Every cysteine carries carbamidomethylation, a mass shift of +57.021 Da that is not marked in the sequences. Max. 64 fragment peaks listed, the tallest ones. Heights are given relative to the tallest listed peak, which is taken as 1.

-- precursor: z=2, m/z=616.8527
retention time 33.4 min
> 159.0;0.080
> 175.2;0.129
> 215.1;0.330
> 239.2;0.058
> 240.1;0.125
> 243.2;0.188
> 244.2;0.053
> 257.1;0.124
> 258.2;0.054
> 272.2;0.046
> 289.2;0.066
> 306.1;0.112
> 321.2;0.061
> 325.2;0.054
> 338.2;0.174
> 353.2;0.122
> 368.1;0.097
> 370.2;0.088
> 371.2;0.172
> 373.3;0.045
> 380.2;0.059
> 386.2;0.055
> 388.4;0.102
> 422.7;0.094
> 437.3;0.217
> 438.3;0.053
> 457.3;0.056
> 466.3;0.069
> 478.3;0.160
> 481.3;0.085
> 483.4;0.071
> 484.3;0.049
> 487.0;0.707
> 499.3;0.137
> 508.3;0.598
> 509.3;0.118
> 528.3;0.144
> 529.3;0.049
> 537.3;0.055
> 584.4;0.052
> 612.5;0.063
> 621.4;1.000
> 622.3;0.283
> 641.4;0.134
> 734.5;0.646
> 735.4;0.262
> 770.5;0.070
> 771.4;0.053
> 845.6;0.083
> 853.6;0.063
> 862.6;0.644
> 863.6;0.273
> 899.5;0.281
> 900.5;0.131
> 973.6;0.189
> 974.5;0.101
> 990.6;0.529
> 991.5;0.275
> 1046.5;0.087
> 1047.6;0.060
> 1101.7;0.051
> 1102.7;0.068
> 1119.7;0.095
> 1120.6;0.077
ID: LEQQILAVYR [very strong, 99%]
Formula: C56H93N15O16
Calculated mass: 1231.6925 Da
Mass error: -1.3 ppm
Intensity explained: 67%
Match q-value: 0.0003
Fragment ions:
> 159.0;0.080 <?>
> 175.2;0.129 <y1>
> 215.1;0.330 <a2>
> 239.2;0.058 <?>
> 240.1;0.125 <?>
> 243.2;0.188 <b2>
> 244.2;0.053 <?>
> 257.1;0.124 <?>
> 258.2;0.054 <?>
> 272.2;0.046 <?>
> 289.2;0.066 <?>
> 306.1;0.112 <?>
> 321.2;0.061 <y2-NH3>
> 325.2;0.054 <?>
> 338.2;0.174 <y2>
> 353.2;0.122 <b3-H2O>
> 368.1;0.097 <?>
> 370.2;0.088 <?>
> 371.2;0.172 <b3>
> 373.3;0.045 <?>
> 380.2;0.059 <?>
> 386.2;0.055 <?>
> 388.4;0.102 <?>
> 422.7;0.094 <?>
> 437.3;0.217 <y3>
> 438.3;0.053 <y3 iso1>
> 457.3;0.056 <?>
> 466.3;0.069 <?>
> 478.3;0.160 <?>
> 481.3;0.085 <b4-H2O>
> 483.4;0.071 <?>
> 484.3;0.049 <?>
> 487.0;0.707 <?>
> 499.3;0.137 <b4>
> 508.3;0.598 <y4>
> 509.3;0.118 <y4 iso1>
> 528.3;0.144 <?>
> 529.3;0.049 <?>
> 537.3;0.055 <?>
> 584.4;0.052 <a5>
> 612.5;0.063 <b5>
> 621.4;1.000 <y5>
> 622.3;0.283 <y5 iso1>
> 641.4;0.134 <?>
> 734.5;0.646 <y6>
> 735.4;0.262 <y6 iso1>
> 770.5;0.070 <?>
> 771.4;0.053 <?>
> 845.6;0.083 <y7-NH3>
> 853.6;0.063 <?>
> 862.6;0.644 <y7>
> 863.6;0.273 <y7 iso1>
> 899.5;0.281 <?>
> 900.5;0.131 <?>
> 973.6;0.189 <y8-NH3>
> 974.5;0.101 <y8-NH3 iso1>
> 990.6;0.529 <y8>
> 991.5;0.275 <y8 iso1>
> 1046.5;0.087 <?>
> 1047.6;0.060 <?>
> 1101.7;0.051 <y9-H2O>
> 1102.7;0.068 <y9-NH3>
> 1119.7;0.095 <y9>
> 1120.6;0.077 <y9 iso1>

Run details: Sample details: organism: enrichment culture (Acetobacterium wieringae and Comamonas sp.); material: cells; medium: H2/bicarbonate minimal medium; treatment: isoprene; time: 10 days. Enzyme: trypsin. Spectra from Orbitrap Fusion Lumos, fragmentation method HCD. MS2 resolution: low (0.5 m/z tolerance).